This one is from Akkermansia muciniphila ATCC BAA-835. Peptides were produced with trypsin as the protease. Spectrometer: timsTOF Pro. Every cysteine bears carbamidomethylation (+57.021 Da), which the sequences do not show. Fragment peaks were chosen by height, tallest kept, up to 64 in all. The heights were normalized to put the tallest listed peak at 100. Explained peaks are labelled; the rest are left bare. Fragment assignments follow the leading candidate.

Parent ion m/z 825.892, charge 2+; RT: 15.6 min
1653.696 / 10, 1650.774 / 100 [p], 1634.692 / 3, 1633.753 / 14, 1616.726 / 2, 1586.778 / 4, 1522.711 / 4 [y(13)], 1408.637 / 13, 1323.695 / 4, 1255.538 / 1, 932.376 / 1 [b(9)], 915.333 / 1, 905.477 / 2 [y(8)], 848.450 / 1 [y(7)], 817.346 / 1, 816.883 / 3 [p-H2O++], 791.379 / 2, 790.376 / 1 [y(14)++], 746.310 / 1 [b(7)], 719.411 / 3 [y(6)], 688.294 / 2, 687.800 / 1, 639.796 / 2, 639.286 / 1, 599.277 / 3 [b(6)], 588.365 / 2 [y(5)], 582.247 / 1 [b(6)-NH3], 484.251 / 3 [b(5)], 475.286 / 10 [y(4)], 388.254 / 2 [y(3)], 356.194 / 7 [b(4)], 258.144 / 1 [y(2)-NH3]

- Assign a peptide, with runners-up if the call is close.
  AGLNQDM(+15.99)GEMLSLQK
ID confidence: confident, 99%

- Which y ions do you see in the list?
  y3, y4, y5, y6, y7, y8, y13 and y14.

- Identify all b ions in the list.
  b4, b5, b6, b7 and b9.

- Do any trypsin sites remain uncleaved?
  Count: 0.